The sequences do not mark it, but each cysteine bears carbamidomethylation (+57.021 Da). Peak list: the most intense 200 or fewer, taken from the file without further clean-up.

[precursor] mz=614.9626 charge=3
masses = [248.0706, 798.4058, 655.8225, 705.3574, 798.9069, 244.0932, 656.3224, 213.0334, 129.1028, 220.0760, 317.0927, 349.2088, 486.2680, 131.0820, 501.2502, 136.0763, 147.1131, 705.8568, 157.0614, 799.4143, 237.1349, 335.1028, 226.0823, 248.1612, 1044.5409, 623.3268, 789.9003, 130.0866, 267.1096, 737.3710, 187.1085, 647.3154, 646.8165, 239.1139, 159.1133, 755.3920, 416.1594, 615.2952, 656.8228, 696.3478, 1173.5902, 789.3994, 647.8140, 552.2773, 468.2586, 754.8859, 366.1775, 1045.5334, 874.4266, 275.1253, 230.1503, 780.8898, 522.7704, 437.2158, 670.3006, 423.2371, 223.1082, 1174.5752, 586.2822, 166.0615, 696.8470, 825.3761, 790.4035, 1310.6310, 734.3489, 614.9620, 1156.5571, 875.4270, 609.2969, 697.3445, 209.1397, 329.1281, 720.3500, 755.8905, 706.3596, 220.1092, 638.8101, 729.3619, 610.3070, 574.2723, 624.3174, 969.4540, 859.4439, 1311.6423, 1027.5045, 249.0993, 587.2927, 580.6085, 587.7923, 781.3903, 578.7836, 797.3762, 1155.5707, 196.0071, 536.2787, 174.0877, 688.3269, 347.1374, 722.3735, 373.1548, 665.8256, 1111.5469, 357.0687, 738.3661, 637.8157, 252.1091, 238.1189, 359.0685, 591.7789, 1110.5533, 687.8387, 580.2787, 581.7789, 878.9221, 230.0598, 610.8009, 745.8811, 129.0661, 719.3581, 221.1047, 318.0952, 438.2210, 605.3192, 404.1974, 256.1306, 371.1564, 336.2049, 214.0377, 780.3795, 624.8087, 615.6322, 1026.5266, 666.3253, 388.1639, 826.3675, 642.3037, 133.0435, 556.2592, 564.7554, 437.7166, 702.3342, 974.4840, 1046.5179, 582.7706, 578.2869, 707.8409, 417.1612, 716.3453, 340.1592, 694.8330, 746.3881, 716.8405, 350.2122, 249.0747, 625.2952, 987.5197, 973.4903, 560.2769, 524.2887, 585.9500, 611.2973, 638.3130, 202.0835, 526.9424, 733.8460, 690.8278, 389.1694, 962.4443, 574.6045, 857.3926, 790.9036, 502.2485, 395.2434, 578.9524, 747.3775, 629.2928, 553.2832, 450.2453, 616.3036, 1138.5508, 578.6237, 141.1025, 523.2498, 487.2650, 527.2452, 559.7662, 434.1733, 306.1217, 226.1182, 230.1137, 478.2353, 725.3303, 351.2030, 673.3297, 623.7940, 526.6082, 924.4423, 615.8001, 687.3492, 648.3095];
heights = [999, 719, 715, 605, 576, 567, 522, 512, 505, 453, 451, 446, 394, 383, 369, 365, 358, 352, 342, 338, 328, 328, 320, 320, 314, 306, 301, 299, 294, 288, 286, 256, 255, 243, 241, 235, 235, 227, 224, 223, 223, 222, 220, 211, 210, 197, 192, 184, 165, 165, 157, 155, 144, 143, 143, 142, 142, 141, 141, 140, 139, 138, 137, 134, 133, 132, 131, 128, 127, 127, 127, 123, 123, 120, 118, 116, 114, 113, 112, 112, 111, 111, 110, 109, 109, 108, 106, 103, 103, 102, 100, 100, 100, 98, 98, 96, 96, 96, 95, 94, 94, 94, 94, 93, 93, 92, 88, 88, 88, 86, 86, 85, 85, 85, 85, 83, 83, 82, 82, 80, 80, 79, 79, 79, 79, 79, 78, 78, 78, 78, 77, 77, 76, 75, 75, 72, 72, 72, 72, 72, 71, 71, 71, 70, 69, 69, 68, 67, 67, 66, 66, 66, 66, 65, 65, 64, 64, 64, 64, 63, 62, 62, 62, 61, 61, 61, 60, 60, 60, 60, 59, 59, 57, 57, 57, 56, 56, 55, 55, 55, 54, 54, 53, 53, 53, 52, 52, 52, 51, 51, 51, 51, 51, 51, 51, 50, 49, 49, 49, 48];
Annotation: y1-H2O = 129.1028, y1-NH3 = 130.0866, C(cam) immonium = 133.0435, y1 = 147.1131, int SV-CO = 159.1133, int SV = 187.1085, int VH-CO = 209.1397, a2 = 220.0760, int HT-H2O = 221.1047, b2-H2O = 230.0598, y2-H2O = 230.1503, int VH = 237.1349, int HT = 239.1139, b2 = 248.0706, y2 = 248.1612, b2 M+1 = 249.0747, int HE-H2O = 249.0993, int HN = 252.1091, int HE = 267.1096, int HH = 275.1253, b3-H2O = 317.0927, b3-H2O M+1 = 318.0952, int CSV-H2O = 329.1281, b3 = 335.1028, int VVH = 336.2049, int CSV = 347.1374, y3 = 349.2088, y3 M+1 = 350.2122, int VHE = 366.1775, int HNH = 389.1694, b4-H2O = 416.1594, b4-H2O M+1 = 417.1612, int SVVH = 423.2371, b4 = 434.1733, int HEGL = 437.2158, int HEGL M+1 = 438.2210, y4-H2O = 468.2586, y4 = 486.2680, y9^2+ = 522.7704, y10-H2O^2+ = 578.2869, y10-NH3^2+ = 578.7836, y15^3+ = 585.9500, y10^2+ = 587.2927, y10^2+ M+1 = 587.7923, y5-H2O = 605.3192, prec^3+ = 614.9620, prec^3+ M+1 = 615.2952, prec^3+ M+2 = 615.6322, y5 = 623.3268, a6 = 642.3037, y11-H2O^2+ = 646.8165, y11-NH3^2+ = 647.3154, y11-NH3^2+ M+1 = 647.8140, y11^2+ = 655.8225, y11^2+ M+1 = 656.3224, y11^2+ M+2 = 656.8228, b6 = 670.3006, y12-H2O^2+ = 696.3478, y12-H2O^2+ M+1 = 696.8470, y12-H2O^2+ M+2 = 697.3445, y12^2+ = 705.3574, y12^2+ M+1 = 705.8568, y12^2+ M+2 = 706.3596, y6-H2O = 719.3581, y6-NH3 = 720.3500, y6 = 737.3710, y13-H2O^2+ = 745.8811, y13-H2O^2+ M+1 = 746.3881, y13^2+ = 754.8859, y13^2+ M+1 = 755.3920, y13^2+ M+2 = 755.8905, y14-H2O^2+ = 789.3994, y14-NH3^2+ = 789.9003, y14-NH3^2+ M+1 = 790.4035, y14-NH3^2+ M+2 = 790.9036, y14^2+ = 798.4058, y14^2+ M+1 = 798.9069, y14^2+ M+2 = 799.4143, y7 = 874.4266, y7 M+1 = 875.4270, b9 = 969.4540, y8 = 987.5197, y9-H2O = 1026.5266, y9-NH3 = 1027.5045, y9 = 1044.5409, y10-H2O = 1155.5707, y10-NH3 = 1156.5571, y11 = 1310.6310, y11 M+1 = 1311.6423
Top hit: SCSVVHEGLHNHHTTK
Confidence: confident
Runners-up: nothing close
PTMs: only the fixed ones
Elemental formula: C76H119N27O25S
Explained intensity: 62%
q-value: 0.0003
Peptide ends: one end was not made by the enzyme
Order not shown by the fragments: none

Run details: Digestion was done with trypsin. Acquisition details: instrument Q Exactive HF, fragmentation HCD.